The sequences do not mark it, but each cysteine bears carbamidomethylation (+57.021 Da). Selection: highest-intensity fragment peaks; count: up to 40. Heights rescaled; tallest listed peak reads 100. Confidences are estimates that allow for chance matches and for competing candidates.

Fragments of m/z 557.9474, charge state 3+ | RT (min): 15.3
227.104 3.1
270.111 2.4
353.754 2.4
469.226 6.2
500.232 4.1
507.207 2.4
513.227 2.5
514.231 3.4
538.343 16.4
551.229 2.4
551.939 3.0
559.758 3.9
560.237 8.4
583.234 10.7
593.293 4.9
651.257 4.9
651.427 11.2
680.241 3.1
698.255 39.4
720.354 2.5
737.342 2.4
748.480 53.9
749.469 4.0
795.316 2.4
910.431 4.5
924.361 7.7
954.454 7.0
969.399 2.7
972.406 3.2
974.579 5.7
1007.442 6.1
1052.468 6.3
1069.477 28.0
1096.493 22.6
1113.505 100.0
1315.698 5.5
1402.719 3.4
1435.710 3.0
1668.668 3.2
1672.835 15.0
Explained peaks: y4 538.343 | y5 651.427 | y6 748.480 | y8 974.579 | y11 1315.698 | y12 1402.719 | b3 270.111 | b6 583.234 | b7 698.255 | b8 795.316 | b9 924.361 | b7-H2O 680.241 | precursor-H2O 3+ 551.939
Possible identities: {"PGDSPEDPEPLLIHR": 0.99}
Modifications: none; Error: -3.6 ppm; Cleavages seen: 8 of 14; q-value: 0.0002; From protein: Ribosome hibernation promoting factor (Amuc_0999, B2UQU2); Location: 128-142; Protein's organism: Akkermansia muciniphila; Peptide ends: one end was not made by the enzyme; Order not shown by the fragments: P1-D3, P5-E6, L12-R15

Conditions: Species sampled: Akkermansia muciniphila ATCC BAA-835. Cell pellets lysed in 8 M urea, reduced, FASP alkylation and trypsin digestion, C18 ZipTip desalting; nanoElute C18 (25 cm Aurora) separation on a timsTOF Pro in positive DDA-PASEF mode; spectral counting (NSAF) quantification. Conditions of this sample: strain: ATCC BAA-835; treatment: monoculture; medium: BHI base medium; material: cell pellet; time: 24 h. enzyme=trypsin. The mass spectrometer was timsTOF Pro.